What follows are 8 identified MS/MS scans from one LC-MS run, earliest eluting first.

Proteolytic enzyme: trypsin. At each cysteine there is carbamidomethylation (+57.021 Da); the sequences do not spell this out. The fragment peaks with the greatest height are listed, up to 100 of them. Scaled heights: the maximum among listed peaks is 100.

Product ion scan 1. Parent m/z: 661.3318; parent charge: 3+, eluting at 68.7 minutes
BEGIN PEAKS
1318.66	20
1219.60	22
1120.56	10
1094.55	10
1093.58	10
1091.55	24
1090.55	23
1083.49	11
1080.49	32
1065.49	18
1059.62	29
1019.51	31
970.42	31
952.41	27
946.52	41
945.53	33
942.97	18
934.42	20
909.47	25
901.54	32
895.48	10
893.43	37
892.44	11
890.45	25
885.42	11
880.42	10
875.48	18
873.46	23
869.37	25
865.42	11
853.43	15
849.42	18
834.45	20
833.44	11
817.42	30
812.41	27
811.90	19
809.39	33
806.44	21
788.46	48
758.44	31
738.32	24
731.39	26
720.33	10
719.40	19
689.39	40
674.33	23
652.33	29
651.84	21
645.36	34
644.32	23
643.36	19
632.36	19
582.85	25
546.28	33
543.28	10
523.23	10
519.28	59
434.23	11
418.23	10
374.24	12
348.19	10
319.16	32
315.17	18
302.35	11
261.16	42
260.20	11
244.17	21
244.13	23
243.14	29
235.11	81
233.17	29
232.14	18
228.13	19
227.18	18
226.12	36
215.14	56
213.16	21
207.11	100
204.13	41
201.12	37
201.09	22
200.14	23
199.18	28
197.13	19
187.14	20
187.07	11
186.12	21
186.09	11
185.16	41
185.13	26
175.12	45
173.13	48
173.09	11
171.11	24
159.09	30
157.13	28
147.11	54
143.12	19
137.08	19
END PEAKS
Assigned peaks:
| m/z | ion |
|---|---|
| 147.11 | y1 +K |
| 204.13 | y2 +G |
| 319.16 | y3 +D |
| 418.23 | y4 +V |
| 519.28 | y5 +T |
| 632.36 | y6 +I |
| 719.40 | y7 +S |
| 909.47 | y18^2+ |
| 235.11 | b2 +YA |
| 348.19 | b3 +L |
| 890.45 | b8 |
| 186.12 | y2-18 |
| 865.42 | y17-17^2+ |
| 880.42 | b17-18^2+ |
| 207.11 | a2 |
Sequences that fit:
1. YALADKVEAGEDSITVDGK as its M+1 isotope (very strong)

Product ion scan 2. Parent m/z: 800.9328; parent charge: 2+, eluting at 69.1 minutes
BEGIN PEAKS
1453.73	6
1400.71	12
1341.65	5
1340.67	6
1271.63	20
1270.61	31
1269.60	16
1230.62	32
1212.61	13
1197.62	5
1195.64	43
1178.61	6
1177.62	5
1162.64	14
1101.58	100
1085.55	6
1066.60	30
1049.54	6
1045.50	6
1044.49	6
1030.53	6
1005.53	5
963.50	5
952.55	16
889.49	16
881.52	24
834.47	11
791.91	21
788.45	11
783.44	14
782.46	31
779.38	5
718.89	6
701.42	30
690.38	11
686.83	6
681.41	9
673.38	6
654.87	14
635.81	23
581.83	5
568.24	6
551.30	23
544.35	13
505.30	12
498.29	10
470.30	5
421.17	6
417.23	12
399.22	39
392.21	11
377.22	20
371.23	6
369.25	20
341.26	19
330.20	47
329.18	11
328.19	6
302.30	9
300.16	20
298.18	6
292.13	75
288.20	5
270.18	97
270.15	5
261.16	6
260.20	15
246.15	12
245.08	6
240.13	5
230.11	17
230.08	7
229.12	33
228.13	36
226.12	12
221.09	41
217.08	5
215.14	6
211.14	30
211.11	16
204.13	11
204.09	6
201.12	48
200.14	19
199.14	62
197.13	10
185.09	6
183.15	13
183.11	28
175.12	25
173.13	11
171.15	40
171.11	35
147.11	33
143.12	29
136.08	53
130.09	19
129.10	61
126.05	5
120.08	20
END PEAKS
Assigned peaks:
| m/z | ion |
|---|---|
| 147.11 | y1 +K |
| 260.20 | y2 +L |
| 544.35 | y5 +NGL |
| 681.41 | y6 +H |
| 782.46 | y7 +T |
| 881.52 | y8 +V |
| 952.55 | y9 +A |
| 1066.60 | y10 +N |
| 1195.64 | y11 +E |
| 654.87 | y12^2+ +I |
| 690.38 | y13^2+ +A |
| 718.89 | y14^2+ +G |
| 221.09 | b2 +YG |
| 292.13 | b3 +A |
| 1340.67 | b13 |
| 1453.73 | b14 +L |
| 129.10 | y1-18 |
| 130.09 | y1-17 |
| 1177.62 | y11-18 |
| 1178.61 | y11-17 |
| 791.91 | precursor-17^2+ |
| 136.08 | immonium Y |
Sequences that fit:
1. YGAIENAVTHNGLLK as its M+1 isotope (very strong)

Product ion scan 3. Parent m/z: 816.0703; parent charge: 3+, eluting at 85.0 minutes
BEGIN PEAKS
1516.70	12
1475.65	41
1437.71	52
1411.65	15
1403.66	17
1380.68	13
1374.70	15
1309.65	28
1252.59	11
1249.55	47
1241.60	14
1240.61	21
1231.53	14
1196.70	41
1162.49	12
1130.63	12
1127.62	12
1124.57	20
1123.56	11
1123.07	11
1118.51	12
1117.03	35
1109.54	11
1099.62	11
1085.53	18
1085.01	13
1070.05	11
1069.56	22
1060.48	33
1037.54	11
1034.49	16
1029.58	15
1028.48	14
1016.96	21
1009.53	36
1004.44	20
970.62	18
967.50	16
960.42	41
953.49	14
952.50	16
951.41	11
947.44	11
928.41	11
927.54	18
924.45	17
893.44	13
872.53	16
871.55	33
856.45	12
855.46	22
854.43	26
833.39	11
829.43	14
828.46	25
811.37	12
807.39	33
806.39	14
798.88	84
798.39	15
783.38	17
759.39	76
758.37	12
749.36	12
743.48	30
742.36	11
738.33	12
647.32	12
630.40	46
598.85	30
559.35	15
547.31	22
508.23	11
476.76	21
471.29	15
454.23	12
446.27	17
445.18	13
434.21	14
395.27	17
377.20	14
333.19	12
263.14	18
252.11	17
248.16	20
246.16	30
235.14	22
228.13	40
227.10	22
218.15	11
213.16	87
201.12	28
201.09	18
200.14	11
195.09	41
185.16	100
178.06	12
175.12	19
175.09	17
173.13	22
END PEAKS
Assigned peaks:
| m/z | ion |
|---|---|
| 248.16 | y2 +TK |
| 377.20 | y3 +E |
| 547.31 | y5 +GI |
| 759.39 | y7 +PD |
| 1475.65 | y13 |
| 738.33 | y13^2+ |
| 960.42 | y17^2+ |
| 1016.96 | y18^2+ +L |
| 1060.48 | y19^2+ +S |
| 1117.03 | y20^2+ +L |
| 213.16 | b2 +LV |
| 742.36 | y7-17 |
| 951.41 | y17-18^2+ |
| 1028.48 | y19-64^2+ |
| 395.27 | b4-18 |
| 476.76 | b9-18^2+ |
| 185.16 | a2 |
| 445.18 | int. GYSH |
Sequences that fit:
1. LVLSLGYSHPVEM(ox)EDPDGIETK as its M+1 isotope (strong)

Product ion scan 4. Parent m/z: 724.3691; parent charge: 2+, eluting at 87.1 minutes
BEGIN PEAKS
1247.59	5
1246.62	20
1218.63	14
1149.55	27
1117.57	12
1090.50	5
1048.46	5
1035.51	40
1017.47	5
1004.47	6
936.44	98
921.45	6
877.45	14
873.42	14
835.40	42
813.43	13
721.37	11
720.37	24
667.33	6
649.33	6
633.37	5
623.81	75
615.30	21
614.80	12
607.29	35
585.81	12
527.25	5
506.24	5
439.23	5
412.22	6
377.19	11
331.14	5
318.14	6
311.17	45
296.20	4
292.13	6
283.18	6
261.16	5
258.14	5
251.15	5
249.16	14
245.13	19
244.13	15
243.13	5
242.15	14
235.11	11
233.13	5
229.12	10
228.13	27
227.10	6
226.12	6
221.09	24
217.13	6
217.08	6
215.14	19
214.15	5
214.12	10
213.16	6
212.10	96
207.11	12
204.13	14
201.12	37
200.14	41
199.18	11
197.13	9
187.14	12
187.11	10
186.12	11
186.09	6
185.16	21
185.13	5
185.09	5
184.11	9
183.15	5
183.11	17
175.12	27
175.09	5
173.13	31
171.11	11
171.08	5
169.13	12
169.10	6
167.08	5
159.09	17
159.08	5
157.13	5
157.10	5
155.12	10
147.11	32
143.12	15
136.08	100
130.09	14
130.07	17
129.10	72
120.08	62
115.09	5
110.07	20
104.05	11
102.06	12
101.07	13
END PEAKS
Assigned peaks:
| m/z | ion |
|---|---|
| 175.12 | y1 +R |
| 506.24 | y4 +EMA |
| 607.29 | y5 +T |
| 720.37 | y6 +I |
| 835.40 | y7 +D |
| 936.44 | y8 +T |
| 1035.51 | y9 +V |
| 1149.55 | y10 +N |
| 1246.62 | y11 +P |
| 623.81 | y11^2+ |
| 667.33 | y12^2+ +S |
| 201.12 | b2 +LS |
| 412.22 | b4 +PN |
| 614.80 | y11-18^2+ |
| 615.30 | y11-17^2+ |
| 183.11 | b2-18 |
| 173.13 | a2 |
| 311.17 | int. PNV |
| 527.25 | int. PNVTD |
| 102.06 | immonium E |
| 104.05 | immonium M |
Sequences that fit:
1. LSPNVTDITEMAR as its M+1 isotope (very strong)

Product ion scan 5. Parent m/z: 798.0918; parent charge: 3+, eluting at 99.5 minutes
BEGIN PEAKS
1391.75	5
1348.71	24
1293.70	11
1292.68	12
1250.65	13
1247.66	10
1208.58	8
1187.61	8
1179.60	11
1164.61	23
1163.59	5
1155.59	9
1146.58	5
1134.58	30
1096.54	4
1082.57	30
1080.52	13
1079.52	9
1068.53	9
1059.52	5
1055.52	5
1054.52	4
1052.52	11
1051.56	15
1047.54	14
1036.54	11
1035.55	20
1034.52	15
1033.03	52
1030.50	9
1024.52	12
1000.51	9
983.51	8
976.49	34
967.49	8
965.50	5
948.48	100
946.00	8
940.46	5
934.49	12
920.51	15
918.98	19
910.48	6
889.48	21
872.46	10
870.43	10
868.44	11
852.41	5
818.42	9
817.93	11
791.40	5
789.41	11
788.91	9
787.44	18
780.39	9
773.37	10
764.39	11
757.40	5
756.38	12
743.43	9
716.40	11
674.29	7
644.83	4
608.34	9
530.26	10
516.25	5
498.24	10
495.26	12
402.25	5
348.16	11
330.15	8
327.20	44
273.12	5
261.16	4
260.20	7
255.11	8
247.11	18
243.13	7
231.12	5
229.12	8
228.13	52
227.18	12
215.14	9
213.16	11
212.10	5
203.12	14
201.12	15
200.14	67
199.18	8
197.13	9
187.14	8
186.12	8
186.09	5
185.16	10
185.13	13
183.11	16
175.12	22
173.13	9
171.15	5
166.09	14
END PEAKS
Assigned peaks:
| m/z | ion |
|---|---|
| 175.12 | y1 +R |
| 402.25 | y3 +QV |
| 716.40 | y6 +NTV |
| 787.44 | y7 +A |
| 1035.55 | y9 +TF |
| 1164.61 | y10 +E |
| 1292.68 | y11 +K |
| 1391.75 | y12 +V |
| 789.41 | y14^2+ +AD |
| 817.93 | y15^2+ +G |
| 868.44 | y16^2+ +T |
| 918.98 | y17^2+ +T |
| 976.49 | y18^2+ +D |
| 1033.03 | y19^2+ +L |
| 1082.57 | y20^2+ +V |
| 228.13 | b2 +NL |
| 327.20 | b3 +V |
| 757.40 | b7 |
| 1000.51 | b10 +GAD |
| 1059.52 | b20^2+ |
| 1146.58 | y10-18 |
| 967.49 | y18-18^2+ |
| 1024.52 | y19-17^2+ |
| 200.14 | a2 |
Sequences that fit:
1. NLVLDTTGADVKETFANTVQVR as its M+1 isotope (very strong)

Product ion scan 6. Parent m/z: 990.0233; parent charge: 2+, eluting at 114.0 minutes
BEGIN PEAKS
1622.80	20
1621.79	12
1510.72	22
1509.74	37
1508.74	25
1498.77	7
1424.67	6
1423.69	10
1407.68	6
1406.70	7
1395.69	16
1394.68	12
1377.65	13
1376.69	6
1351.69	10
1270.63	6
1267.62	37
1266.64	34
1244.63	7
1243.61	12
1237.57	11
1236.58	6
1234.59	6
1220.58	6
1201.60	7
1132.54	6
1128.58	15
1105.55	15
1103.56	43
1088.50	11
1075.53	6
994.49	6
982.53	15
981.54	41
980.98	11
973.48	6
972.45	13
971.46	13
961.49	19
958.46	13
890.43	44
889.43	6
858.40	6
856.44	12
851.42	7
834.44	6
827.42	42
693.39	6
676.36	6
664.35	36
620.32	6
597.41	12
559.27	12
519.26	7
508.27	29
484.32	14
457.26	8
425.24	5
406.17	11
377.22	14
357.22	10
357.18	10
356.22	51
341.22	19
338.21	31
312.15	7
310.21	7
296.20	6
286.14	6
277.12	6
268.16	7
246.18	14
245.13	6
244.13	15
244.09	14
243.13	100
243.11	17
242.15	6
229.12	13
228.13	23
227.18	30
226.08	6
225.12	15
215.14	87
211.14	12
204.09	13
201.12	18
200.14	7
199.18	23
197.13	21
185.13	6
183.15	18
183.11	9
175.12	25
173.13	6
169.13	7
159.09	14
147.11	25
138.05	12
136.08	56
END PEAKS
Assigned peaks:
| m/z | ion |
|---|---|
| 147.11 | y1 +K |
| 246.18 | y2 +V |
| 377.22 | y3 +M |
| 508.27 | y4 +M |
| 664.35 | y6 +GV |
| 827.42 | y7 +Y |
| 1103.56 | y9 +LY |
| 1266.64 | y10 +Y |
| 1394.68 | y11 +Q |
| 1508.74 | y12 +N |
| 1621.79 | y13 +L |
| 243.13 | b2 +EI |
| 356.22 | b3 +L |
| 1377.65 | y11-17 |
| 225.12 | b2-18 |
| 338.21 | b3-18 |
| 693.39 | b6-18 |
| 856.44 | b7-18 |
| 215.14 | a2 |
| 199.18 | int. IL-28 |
| 200.14 | int. LN-28 |
| 227.18 | int. IL |
| 228.13 | int. LN |
| 243.11 | int. NQ |
| 341.22 | int. LLN |
| 406.17 | int. NQY |
| 136.08 | immonium Y |
| 1395.69 | y11 M+1 |
| 1509.74 | y12 M+1 |
| 1622.80 | y13 M+1 |
Sequences that fit:
1. EILLNQYLYYGVMMVK as its M+2 isotope (very strong)

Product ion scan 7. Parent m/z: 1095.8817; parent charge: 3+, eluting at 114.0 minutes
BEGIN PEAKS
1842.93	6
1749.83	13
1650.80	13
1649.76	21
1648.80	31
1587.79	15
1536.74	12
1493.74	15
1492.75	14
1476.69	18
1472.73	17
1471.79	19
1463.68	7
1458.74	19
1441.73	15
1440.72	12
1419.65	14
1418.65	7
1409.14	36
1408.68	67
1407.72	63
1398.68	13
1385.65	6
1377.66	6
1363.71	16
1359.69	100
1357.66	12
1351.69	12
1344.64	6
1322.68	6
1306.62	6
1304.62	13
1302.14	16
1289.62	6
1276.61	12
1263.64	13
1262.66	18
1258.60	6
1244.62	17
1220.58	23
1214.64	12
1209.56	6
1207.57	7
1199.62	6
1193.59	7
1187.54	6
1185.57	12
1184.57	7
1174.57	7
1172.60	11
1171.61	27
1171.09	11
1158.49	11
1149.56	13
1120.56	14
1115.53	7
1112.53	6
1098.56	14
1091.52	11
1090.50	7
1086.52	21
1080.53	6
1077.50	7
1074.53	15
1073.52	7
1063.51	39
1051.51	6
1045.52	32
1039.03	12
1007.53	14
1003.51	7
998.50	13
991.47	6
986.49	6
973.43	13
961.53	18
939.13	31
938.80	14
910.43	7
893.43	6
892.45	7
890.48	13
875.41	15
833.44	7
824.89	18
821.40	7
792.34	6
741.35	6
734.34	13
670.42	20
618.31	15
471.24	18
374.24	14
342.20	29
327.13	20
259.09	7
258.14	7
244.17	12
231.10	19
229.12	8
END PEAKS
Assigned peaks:
| m/z | ion |
|---|---|
| 374.24 | y3 +VQK |
| 244.17 | y4^2+ +I |
| 1471.79 | y13 |
| 1003.51 | y17^2+ |
| 1039.03 | y18^2+ +A |
| 1120.56 | y19^2+ +Y |
| 1171.09 | y20^2+ +T |
| 1244.62 | y21^2+ +F |
| 1302.14 | y22^2+ +D |
| 1407.72 | y24^2+ +PN |
| 1536.74 | y26^2+ +EE |
| 342.20 | b3 +LVE |
| 471.24 | b4 +E |
| 258.14 | y2-17 |
| 1398.68 | y24-18^2+ |
| 1463.68 | y25-17^2+ |
Sequences that fit:
1. LVEEPNDFTYAYELEGSIEDKLNQIVQK as its M+1 isotope (strong)

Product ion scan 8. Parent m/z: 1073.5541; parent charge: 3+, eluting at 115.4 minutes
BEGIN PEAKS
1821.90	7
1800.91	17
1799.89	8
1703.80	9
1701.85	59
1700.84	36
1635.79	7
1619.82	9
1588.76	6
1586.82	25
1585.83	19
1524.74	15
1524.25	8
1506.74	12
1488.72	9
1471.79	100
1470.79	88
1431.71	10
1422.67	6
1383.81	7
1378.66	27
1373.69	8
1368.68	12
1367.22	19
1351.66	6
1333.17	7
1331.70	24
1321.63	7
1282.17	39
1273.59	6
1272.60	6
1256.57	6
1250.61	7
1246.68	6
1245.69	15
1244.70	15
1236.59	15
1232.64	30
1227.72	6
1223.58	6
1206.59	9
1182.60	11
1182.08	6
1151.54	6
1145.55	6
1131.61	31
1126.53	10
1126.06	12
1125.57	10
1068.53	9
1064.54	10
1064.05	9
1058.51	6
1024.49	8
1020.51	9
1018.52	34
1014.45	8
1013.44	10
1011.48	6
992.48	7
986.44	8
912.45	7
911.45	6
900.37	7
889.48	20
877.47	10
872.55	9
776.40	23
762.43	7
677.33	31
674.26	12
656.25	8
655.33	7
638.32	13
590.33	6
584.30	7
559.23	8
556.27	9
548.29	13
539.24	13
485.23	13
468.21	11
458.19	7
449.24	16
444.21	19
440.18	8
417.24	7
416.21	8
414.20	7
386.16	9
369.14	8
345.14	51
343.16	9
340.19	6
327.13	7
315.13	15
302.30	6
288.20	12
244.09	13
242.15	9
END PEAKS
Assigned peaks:
| m/z | ion |
|---|---|
| 449.24 | y4 |
| 762.43 | y7 +SLI |
| 877.47 | y8 +D |
| 992.48 | y9 +D |
| 1206.59 | y11 +TI |
| 1321.63 | y12 +D |
| 1378.66 | y13 +G |
| 1506.74 | y14 +K |
| 1619.82 | y15 +L |
| 1821.90 | y17 +AM |
| 911.45 | y17^2+ |
| 1011.48 | y19^2+ +AE |
| 1125.57 | y21^2+ +DL |
| 1182.08 | y22^2+ +L |
| 1232.64 | y23^2+ +T |
| 1282.17 | y24^2+ +V |
| 1331.70 | y25^2+ +V |
| 1367.22 | y26^2+ +A |
| 1431.71 | y27^2+ +E |
| 1488.72 | y28^2+ +N |
| 1524.25 | y29^2+ +A |
| 242.15 | b3 +AVA |
| 485.23 | b5 +NE |
| 556.27 | b6 +A |
| 655.33 | b7 +V |
| 468.21 | b5-17 |
| 539.24 | b6-17 |
| 638.32 | b7-17 |
| 315.13 | int. ANE |
| 386.16 | int. ANEA |
| 414.20 | int. VANE |
| 416.21 | int. ITNS |
Sequences that fit:
1. AVANEAVVTLDLAEAMLKGDTIDDSLITNSK as its M+1 isotope (very strong)